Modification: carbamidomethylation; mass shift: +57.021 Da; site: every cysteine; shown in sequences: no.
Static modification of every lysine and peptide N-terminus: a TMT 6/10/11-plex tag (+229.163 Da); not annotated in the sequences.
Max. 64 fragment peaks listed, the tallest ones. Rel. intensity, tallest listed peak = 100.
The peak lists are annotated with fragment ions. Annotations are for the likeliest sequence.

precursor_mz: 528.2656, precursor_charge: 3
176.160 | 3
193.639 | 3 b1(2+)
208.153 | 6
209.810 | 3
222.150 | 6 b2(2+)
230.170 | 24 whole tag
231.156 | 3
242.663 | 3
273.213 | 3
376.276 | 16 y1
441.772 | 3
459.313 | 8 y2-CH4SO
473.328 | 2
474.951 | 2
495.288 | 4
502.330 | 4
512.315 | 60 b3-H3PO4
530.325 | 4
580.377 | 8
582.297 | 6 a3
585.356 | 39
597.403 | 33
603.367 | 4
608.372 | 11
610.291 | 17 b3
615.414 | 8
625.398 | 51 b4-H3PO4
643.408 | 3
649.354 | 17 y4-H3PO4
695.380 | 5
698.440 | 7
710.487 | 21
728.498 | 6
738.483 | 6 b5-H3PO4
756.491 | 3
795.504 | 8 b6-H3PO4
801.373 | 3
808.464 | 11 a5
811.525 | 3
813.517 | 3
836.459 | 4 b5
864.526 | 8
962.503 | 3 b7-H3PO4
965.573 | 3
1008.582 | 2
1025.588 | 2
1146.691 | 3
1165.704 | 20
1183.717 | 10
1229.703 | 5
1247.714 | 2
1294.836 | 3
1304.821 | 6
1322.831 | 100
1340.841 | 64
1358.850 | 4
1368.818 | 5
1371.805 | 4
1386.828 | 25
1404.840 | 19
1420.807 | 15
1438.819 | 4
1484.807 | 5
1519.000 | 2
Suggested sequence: RGS[Phospho]LLGS[Phospho]M[Oxidation]K 0.99
Chemical formula: C55[13C]8H115N15[15N]2O23P2S
Monoisotopic mass: 1581.7757 Da
Precursor error: -0.4 ppm
Explained intensity: 32%
Bonds covered: 5 of 8
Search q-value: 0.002
Source protein: Junctophilin-1 (JPH1, Q9HDC5)
Precursor neutral mass: 1581.775 Da

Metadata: Species: Homo sapiens. The sample: strain: SPC2 induced pluripotent stem cell line; material: iPSC-derived alveolar epithelial type 2 cells; time: day 113 of differentiation; medium: CK+DCI medium, 3D Matrigel alveolospheres. The proteins had been digested by trypsin. Which instrument? Q Exactive HF-X. Fragment m/z values are singly charged equivalents where a charge could be assigned, and as recorded otherwise.